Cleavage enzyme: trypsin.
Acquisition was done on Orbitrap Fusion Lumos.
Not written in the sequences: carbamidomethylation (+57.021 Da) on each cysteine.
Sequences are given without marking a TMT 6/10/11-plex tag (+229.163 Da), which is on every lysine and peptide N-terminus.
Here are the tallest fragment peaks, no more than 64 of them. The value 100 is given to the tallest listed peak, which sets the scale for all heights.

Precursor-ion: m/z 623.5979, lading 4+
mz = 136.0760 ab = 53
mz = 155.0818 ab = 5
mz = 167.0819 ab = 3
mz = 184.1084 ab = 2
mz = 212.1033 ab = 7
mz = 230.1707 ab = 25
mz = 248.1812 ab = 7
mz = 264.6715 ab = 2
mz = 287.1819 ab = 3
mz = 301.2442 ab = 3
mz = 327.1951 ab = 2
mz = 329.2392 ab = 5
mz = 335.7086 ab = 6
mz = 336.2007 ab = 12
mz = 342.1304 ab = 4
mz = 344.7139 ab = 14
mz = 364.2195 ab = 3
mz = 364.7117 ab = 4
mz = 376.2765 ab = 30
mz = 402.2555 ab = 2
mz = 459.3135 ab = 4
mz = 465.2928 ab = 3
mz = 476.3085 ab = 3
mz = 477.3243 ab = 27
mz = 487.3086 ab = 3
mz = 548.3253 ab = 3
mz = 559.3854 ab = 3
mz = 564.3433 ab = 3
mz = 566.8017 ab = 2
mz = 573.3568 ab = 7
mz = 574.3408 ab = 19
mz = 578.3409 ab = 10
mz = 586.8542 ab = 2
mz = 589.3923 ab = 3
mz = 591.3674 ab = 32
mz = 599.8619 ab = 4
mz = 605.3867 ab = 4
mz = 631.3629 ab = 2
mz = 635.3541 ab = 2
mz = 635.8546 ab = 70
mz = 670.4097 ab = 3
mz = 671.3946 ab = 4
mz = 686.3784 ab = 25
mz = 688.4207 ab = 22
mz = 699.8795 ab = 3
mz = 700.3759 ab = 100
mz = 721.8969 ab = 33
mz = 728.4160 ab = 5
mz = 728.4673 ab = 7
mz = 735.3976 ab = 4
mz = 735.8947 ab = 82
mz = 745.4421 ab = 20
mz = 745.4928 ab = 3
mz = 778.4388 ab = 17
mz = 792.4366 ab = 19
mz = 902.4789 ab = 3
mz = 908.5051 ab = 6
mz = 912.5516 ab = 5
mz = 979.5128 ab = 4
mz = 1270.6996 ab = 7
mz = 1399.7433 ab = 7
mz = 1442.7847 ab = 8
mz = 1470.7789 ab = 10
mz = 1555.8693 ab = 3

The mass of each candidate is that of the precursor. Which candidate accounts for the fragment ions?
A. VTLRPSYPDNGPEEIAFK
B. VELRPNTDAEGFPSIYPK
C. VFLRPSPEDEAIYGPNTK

C, that is, VFLRPSPEDEAIYGPNTK.

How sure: very strong
Assignments: 700.3759: b10^2+, 735.8947: b11^2+, 635.8546: b9^2+, 136.0760: immonium Y, 591.3674: y3, 376.2765: y1, 477.3243: y2, 230.1707: cleaved tag, 688.4207: y4, 745.4421: y5, 574.3408: y3-17, 792.4366: b12^2+, 344.7139: y4^2+, 336.2007: y4-17^2+, 578.3409: b8^2+, 1470.7789: b11, 1442.7847: a11, 212.1033: int. PN, 1399.7433: b10, 573.3568: y3-18, 1270.6996: b9, 728.4673: b4-17, 335.7086: y4-18^2+, 908.5051: y6, 329.2392: b1, 155.0818: int. GP, 912.5516: b6-17, 728.4160: y5-17, 671.3946: y4-17, 342.1304: int. PED, 364.7117: y5-17^2+, 459.3135: y2-18, 902.4789: b14^2+, 301.2442: a1, 465.2928: b6^2+, 589.3923: b3, 364.2195: y5-18^2+, 287.1819: y3-18^2+, 745.4928: b4, 670.4097: y4-18, 476.3085: b2, 184.1084: int. PN-28